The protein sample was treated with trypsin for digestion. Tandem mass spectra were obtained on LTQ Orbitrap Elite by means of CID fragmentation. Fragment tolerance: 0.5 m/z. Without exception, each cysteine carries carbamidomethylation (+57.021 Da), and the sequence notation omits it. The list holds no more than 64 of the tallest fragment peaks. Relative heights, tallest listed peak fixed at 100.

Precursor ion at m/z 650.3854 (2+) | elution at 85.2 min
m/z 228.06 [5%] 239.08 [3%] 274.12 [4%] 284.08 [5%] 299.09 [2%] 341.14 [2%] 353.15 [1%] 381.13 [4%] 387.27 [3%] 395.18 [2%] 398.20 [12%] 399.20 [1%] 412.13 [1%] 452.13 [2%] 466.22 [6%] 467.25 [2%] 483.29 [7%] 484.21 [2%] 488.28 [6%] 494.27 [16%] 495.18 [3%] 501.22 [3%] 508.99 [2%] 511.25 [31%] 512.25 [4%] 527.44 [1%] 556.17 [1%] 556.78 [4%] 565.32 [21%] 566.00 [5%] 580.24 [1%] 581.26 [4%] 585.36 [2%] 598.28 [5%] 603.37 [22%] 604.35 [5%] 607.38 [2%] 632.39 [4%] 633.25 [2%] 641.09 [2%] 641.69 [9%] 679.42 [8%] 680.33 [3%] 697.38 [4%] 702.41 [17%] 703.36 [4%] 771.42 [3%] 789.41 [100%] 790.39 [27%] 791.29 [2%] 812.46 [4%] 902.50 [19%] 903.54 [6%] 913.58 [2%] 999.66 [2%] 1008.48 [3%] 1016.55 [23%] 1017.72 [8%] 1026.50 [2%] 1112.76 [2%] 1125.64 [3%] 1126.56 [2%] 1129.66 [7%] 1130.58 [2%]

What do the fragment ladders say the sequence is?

The uncharged mass of the precursor at m/z 650.3854 (2+) is 1298.756 Da.

y ions: C-terminus first, starting mass water plus a proton (19.018):
y2 274.12: +255.10 = a gap that may be R + V (this step gives no order)
y3 387.27: +113.15 = L/I
y4 488.28: +101.01 = T
y5 603.37: +115.09 = D
y6 702.41: +99.04 = V
y7 789.41: +87.00 = S
y8 902.50: +113.09 = L/I
y9 1016.55: +114.05 = N
y10 1129.66: +113.11 = L/I
Last y ion to whole peptide (MH+): 170.10 = a gap that may be A + V, or G + L/I (this step gives no order)

In the b series, reading runs from the N-terminus and begins at a proton (1.007):
b ion 284.08: +283.07 = a gap that may be P + W (this step gives no order)
b ion 398.20: +114.12 = N
b ion 511.25: +113.05 = L/I
b ion 598.28: +87.03 = S
b ion 697.38: +99.10 = V
b ion 812.46: +115.08 = D
b ion 1026.50: +214.04 = a gap that may be D + V, or L/I + T (this step gives no order)
b ion 1125.64: +99.14 = V
From the last b ion up to MH+ less water: 156.11 = R

Result: <gap 170.10>LNLSVDTLVR, incomplete where a mass is shown. L is written for L/I.

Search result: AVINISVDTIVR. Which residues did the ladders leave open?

Gap 170.10 -> AV (170.106)
The peptide's calculated mass is 1298.756 Da.

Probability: 0.99
Marked peaks: 274.12 = y2 | 387.27 = y3 | 488.28 = y4 | 603.37 = y5 | 702.41 = y6 | 789.41 = y7 | 902.50 = y8 | 1016.55 = y9 | 1129.66 = y10 | 565.32 = y10^2+ | 284.08 = b3 | 398.20 = b4 | 511.25 = b5 | 598.28 = b6 | 697.38 = b7 | 812.46 = b8 | 1026.50 = b10 | 1125.64 = b11 | 771.42 = y7-H2O | 381.13 = b4-NH3 | 494.27 = b5-NH3 | 581.26 = b6-NH3 | 679.42 = b7-H2O | 1008.48 = b10-H2O | 483.29 = a5 | 399.20 = b4 M+1 | 495.18 = b5-NH3 M+1 | 512.25 = b5 M+1 | 604.35 = y5 M+1 | 703.36 = y6 M+1 | 790.39 = y7 M+1 | 903.54 = y8 M+1 | 1017.72 = y9 M+1 | 1126.56 = b11 M+1 | 1130.58 = y10 M+1